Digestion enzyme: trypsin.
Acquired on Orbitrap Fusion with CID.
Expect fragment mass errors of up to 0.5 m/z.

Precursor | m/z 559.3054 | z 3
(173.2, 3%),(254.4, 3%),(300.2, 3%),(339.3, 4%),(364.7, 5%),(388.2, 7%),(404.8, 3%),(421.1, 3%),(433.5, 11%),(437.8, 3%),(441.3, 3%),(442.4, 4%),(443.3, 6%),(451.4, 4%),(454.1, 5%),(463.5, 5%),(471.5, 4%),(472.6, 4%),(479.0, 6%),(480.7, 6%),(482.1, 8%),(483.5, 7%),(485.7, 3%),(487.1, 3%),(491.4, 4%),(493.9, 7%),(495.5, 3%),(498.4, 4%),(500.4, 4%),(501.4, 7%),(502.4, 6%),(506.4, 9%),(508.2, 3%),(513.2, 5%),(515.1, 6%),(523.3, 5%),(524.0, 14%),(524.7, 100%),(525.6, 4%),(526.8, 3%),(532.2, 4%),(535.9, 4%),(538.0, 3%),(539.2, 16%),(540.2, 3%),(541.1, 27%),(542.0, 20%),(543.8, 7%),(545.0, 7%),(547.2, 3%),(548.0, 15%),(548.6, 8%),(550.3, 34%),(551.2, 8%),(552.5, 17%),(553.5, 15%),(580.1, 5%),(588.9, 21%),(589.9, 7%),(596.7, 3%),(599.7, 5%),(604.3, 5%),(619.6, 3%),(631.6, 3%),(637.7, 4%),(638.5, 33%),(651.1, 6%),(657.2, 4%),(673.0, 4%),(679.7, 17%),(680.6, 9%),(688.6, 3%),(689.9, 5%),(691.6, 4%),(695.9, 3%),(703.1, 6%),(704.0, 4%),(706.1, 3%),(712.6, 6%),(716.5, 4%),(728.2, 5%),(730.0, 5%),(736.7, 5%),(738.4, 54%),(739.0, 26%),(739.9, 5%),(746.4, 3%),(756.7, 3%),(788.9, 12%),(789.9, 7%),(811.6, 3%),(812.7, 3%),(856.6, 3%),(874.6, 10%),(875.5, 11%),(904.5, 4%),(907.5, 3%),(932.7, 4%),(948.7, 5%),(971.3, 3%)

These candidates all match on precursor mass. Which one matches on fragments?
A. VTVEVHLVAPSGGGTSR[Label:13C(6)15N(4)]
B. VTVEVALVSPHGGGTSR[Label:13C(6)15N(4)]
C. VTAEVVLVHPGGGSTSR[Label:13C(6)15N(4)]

Answer: C, VTAEVVLVHPGGGSTSR[Label:13C(6)15N(4)]. How many b and y ions does each candidate match? 14 for A, 13 for B and 18 for C.

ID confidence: 0.99
Assigned peaks: 433.5 [y9^2+], 539.2 [y11^2+], 588.9 [y12^2+], 638.5 [y13^2+], 738.4 [y15^2+], 788.9 [y16^2+], 811.6 [b8]